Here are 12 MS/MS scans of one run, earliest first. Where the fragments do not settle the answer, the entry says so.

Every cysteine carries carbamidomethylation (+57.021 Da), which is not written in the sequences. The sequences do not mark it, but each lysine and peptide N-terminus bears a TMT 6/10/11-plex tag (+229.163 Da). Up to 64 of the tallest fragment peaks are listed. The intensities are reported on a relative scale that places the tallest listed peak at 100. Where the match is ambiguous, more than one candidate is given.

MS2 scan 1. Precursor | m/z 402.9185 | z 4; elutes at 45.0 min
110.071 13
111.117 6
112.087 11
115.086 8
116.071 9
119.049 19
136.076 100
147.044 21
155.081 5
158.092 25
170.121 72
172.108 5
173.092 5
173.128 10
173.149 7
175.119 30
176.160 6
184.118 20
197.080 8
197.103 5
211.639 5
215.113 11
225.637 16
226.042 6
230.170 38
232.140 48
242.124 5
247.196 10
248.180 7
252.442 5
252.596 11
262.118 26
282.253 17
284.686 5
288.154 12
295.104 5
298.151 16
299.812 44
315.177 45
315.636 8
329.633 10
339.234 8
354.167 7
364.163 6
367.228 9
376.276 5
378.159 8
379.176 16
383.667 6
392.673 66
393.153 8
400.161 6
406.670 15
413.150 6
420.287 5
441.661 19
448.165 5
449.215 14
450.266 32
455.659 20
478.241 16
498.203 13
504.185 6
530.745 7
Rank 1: not identified
Neutral mass: 1607.645 Da

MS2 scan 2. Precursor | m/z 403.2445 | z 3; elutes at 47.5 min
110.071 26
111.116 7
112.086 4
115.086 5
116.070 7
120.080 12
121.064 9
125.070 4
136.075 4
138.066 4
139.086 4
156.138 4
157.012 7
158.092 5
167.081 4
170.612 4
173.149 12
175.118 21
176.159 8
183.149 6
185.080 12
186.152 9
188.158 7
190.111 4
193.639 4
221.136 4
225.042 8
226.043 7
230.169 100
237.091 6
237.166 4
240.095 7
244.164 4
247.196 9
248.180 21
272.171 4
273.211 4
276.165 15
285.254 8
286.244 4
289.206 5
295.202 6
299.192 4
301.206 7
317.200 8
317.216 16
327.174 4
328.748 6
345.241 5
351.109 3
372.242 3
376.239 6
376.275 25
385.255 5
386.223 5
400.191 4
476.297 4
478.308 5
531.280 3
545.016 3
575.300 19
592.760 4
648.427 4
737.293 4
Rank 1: none found
Neutral mass: 1206.712 Da

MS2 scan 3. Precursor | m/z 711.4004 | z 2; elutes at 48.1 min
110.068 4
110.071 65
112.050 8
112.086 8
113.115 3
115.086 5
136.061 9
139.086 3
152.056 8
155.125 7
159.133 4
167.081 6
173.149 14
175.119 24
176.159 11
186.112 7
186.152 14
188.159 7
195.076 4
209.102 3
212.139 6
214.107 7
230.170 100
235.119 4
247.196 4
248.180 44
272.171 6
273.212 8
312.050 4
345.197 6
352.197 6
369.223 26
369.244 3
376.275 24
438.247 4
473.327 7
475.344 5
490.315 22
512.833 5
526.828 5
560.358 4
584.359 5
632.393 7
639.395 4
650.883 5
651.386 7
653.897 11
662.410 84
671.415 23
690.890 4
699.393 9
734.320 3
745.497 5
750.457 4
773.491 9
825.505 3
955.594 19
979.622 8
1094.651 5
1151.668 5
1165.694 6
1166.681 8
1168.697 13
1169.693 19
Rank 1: DAKIS(ph)PPR
Assignment confidence: probable, 90%
Runners-up: none found
Backbone bonds with an ion: 5 of 7 | Neutral mass: 1420.786 Da | Residues whose order the peaks leave open: A2-K3, I4-S5
Labelled peaks:
| m/z | ion |
|---|---|
| 112.09 | imm. R-NH3 |
| 175.12 | y1 |
| 230.17 | tag ion |
| 272.17 | y2 |
| 345.20 | b1 |
| 352.20 | y3-NH3 |
| 369.22 | y3 |
| 438.25 | y4-H3PO4 |
| 490.32 | y7-H3PO4 2+ |
| 526.83 | b6-H3PO4 2+ |
| 662.41 | parent-H3PO4 2+ |
| 745.50 | a3 |
| 773.49 | b3 |
| 955.59 | b5-H3PO4 |
| 979.62 | y7-H3PO4 |

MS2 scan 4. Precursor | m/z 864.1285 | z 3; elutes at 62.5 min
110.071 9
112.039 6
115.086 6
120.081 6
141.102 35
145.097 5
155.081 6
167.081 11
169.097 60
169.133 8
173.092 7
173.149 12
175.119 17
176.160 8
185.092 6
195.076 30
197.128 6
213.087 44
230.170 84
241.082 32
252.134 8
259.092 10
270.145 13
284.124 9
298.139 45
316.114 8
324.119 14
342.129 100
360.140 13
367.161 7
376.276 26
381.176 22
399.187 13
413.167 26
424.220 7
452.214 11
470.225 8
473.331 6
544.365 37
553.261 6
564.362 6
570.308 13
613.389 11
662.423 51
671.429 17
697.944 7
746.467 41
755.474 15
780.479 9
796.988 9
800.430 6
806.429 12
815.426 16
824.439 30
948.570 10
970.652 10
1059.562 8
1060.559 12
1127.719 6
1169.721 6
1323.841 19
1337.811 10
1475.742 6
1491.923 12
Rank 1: unidentified
Neutral mass: 2589.364 Da

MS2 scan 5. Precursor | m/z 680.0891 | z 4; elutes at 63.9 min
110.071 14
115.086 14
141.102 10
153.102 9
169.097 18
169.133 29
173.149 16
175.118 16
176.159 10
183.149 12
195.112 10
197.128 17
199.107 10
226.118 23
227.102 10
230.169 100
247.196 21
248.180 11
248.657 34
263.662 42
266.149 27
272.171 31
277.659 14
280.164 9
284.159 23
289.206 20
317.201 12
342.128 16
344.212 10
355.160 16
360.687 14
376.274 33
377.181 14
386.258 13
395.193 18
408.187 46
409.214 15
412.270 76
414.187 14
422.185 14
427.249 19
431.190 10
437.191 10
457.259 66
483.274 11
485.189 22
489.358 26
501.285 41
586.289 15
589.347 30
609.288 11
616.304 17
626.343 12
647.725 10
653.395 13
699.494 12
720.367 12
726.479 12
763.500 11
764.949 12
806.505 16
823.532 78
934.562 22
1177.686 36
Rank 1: unknown
Neutral mass: 2716.327 Da

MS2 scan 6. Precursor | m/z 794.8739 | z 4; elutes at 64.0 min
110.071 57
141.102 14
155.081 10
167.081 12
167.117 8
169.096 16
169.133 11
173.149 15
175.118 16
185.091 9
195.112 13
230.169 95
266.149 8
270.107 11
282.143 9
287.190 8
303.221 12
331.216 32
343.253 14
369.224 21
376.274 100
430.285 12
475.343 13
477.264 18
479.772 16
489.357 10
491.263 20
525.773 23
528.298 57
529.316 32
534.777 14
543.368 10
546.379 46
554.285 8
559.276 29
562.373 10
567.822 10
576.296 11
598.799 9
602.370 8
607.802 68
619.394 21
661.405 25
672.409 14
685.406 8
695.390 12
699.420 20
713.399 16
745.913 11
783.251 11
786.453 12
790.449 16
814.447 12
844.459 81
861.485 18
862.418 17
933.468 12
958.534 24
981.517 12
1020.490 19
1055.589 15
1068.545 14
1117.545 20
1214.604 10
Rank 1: unknown
Neutral mass: 3175.466 Da

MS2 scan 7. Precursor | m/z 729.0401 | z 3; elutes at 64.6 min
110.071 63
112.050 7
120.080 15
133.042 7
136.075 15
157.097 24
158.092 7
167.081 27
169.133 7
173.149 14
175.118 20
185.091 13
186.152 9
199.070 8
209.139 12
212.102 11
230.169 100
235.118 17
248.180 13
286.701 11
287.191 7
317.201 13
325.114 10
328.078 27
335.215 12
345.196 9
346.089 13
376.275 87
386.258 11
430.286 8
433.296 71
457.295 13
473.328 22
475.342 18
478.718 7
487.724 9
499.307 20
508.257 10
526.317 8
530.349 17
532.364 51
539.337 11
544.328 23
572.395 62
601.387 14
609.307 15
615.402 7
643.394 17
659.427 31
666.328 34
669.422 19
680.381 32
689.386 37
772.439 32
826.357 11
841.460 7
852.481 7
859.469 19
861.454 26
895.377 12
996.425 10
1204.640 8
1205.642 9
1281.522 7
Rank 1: unassigned
Neutral mass: 2184.098 Da

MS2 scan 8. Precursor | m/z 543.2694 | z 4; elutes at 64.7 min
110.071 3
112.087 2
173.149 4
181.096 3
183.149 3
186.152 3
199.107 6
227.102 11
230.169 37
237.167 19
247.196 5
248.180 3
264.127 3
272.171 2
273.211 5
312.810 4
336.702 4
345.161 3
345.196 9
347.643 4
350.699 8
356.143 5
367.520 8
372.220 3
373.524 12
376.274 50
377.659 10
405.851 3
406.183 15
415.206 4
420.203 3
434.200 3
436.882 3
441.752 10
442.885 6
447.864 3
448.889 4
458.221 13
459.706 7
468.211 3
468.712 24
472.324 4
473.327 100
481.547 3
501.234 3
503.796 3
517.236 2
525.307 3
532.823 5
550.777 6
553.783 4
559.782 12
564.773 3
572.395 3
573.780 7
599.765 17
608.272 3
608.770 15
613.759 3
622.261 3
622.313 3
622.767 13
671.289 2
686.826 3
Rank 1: no peptide assigned
Neutral mass: 2169.048 Da

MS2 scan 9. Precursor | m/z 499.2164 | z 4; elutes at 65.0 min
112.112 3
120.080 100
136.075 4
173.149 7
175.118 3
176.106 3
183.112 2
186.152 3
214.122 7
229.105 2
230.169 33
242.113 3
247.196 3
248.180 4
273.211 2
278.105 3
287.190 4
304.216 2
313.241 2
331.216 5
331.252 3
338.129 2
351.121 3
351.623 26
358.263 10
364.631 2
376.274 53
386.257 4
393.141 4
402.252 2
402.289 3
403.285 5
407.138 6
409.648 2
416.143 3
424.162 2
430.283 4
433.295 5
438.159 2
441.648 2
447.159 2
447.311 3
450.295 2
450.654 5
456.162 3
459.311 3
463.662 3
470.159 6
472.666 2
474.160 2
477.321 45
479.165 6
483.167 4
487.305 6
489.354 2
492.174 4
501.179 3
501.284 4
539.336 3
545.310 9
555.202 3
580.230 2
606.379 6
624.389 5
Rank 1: unidentified
Neutral mass: 1992.836 Da

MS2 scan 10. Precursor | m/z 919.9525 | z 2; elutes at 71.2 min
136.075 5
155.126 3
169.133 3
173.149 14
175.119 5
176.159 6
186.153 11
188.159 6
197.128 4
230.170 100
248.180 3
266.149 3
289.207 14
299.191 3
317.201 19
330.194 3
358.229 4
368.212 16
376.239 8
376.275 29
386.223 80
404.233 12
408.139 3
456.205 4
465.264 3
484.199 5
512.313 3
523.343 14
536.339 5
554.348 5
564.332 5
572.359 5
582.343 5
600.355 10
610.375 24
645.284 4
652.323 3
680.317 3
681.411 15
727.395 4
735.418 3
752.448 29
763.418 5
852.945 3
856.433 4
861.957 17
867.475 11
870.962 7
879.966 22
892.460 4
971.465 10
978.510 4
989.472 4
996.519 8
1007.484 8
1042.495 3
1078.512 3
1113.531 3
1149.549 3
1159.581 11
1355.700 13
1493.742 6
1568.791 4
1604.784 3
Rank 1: no confident match
Neutral mass: 1837.890 Da

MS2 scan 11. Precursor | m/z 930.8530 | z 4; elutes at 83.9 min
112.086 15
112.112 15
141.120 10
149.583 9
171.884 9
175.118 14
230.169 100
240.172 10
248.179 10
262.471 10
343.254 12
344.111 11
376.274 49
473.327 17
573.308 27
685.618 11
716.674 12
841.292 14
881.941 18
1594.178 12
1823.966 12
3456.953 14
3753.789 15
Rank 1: unassigned
Neutral mass: 3719.383 Da

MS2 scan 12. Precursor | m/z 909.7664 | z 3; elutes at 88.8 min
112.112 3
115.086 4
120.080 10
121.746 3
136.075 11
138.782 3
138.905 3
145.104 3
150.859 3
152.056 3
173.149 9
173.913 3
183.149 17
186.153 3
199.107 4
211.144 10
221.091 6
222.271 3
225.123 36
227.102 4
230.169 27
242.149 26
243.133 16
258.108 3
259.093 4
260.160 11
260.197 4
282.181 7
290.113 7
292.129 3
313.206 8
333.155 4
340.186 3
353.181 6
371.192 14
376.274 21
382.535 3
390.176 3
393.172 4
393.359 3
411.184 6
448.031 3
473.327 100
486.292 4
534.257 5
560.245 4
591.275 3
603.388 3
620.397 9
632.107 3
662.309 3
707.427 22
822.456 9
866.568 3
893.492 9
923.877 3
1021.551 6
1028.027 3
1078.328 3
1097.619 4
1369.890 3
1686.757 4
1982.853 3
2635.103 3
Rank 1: no reliable match
Neutral mass: 2726.277 Da

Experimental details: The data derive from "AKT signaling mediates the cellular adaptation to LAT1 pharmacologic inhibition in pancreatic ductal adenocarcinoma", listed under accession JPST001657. Species sampled: Homo sapiens. The study asks how pancreatic cancer cells adapt to pharmacologic inhibition of the amino acid transporter LAT1. MIA PaCa-2 cells were treated with the LAT1 inhibitor JPH203, and a second experiment combined it with the AKT inhibitor MK-2206. Each experiment is one TMT-multiplexed set: the phosphoproteomics set was enriched by IMAC and run as several fractions, and the combination set was run as two runs. For digestion, trypsin was used. The data come from Q Exactive.